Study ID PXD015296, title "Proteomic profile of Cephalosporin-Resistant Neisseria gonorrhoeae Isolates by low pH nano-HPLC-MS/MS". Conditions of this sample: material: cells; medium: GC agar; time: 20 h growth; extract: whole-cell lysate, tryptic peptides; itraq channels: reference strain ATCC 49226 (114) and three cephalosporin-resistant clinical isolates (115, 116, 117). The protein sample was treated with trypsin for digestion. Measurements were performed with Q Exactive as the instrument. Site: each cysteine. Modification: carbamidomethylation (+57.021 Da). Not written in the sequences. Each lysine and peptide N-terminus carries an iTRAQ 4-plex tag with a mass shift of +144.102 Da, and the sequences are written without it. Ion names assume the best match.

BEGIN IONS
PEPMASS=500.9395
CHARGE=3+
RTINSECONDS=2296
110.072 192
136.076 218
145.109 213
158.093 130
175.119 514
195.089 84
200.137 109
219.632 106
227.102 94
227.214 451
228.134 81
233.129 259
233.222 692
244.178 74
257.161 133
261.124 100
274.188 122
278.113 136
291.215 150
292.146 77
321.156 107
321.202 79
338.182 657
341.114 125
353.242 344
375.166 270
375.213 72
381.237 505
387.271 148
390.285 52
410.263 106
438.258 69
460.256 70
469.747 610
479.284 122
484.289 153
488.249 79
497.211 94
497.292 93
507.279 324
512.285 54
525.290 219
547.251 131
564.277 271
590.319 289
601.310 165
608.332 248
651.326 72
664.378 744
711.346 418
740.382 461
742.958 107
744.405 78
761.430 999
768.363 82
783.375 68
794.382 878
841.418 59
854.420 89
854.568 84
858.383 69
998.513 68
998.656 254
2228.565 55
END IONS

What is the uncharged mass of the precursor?
M = (m/z − 1.00728) × 3 = 1499.797 Da.

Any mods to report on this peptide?
No, none.

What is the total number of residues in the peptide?
Its length is 12 residues.

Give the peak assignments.
175.119 = y1, 274.188 = y2, 387.271 = y3, 664.378 = y5, 761.430 = y6, 244.178 = b1, 381.237 = b2, 438.258 = b3, 219.632 = b3^2, 525.290 = b4, 740.382 = b6, 158.093 = y1-NH3, 257.161 = y2-NH3, 484.289 = y4-NH3, 744.405 = y6-NH3, 507.279 = b4-H2O, 608.332 = b5-H2O, 353.242 = a2, 410.263 = a3, 497.292 = a4, 195.089 = internal HG, 228.134 = internal NI, 233.129 = internal PY-CO, 261.124 = internal PY, 278.113 = internal YN, 375.166 = internal NPY, 488.249 = internal PYNI, 110.072 = imm(H), 136.076 = imm(Y), 145.109 = intact tag

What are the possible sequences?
{"VHGSTNPYNIVR": 0.99}